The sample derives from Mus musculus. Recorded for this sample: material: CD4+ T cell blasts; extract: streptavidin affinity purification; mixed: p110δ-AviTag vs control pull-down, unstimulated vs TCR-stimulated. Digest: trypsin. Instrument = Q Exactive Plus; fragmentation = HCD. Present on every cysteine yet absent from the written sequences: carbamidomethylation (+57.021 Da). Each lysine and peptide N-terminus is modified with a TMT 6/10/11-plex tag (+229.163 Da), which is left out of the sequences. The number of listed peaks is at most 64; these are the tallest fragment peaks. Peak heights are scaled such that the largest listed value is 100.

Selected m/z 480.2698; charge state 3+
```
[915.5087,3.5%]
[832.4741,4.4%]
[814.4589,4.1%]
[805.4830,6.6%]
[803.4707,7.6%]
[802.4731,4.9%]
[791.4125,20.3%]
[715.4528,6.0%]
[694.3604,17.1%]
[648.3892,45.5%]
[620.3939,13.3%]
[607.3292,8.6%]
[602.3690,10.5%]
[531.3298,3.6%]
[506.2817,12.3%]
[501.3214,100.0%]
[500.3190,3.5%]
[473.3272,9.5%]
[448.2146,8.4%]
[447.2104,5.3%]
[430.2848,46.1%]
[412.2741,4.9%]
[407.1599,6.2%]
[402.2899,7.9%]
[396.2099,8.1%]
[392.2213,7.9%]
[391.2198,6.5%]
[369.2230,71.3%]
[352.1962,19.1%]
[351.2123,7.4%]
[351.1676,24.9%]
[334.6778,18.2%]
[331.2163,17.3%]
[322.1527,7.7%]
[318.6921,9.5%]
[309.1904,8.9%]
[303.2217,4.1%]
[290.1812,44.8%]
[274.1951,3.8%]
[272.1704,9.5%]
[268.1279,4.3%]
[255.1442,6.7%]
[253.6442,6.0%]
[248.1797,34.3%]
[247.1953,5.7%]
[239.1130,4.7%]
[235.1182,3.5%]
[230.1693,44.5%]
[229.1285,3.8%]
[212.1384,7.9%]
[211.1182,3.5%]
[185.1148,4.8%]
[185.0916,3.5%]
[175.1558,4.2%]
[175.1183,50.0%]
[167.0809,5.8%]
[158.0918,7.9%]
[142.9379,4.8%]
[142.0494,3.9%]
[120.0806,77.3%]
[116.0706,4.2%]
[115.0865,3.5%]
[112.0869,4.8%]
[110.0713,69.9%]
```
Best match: TVAFPSTHPPR, 0.99
Intensity explained: 73%
Backbone bonds with an ion: 10 of 10
Protein: E1A-binding protein p400 (Ep400, Q8CHI8)
Residues: 1476-1486
Measured neutral mass: 1437.788 Da
What each peak is:
* 175.1183 = y1
* 272.1704 = y2
* 369.2230 = y3
* 185.1148 = y3 2+
* 506.2817 = y4
* 253.6442 = y4 2+
* 607.3292 = y5
* 694.3604 = y6
* 791.4125 = y7
* 396.2099 = y7 2+
* 331.2163 = b1
* 430.2848 = b2
* 501.3214 = b3
* 648.3892 = b4
* 832.4741 = b6
* 158.0918 = y1-NH3
* 255.1442 = y2-NH3
* 351.2123 = y3-H2O
* 352.1962 = y3-NH3
* 412.2741 = b2-H2O
* 814.4589 = b6-H2O
* 915.5087 = b7-H2O
* 303.2217 = a1
* 402.2899 = a2
* 473.3272 = a3
* 620.3939 = a4
* 167.0809 = int PS-H2O
* 185.0916 = int PS
* 211.1182 = int TH-CO
* 235.1182 = int HP
* 239.1130 = int TH
* 110.0713 = H immonium
* 112.0869 = R-NH3 immonium
* 120.0806 = F immonium
* 230.1693 = cleaved tag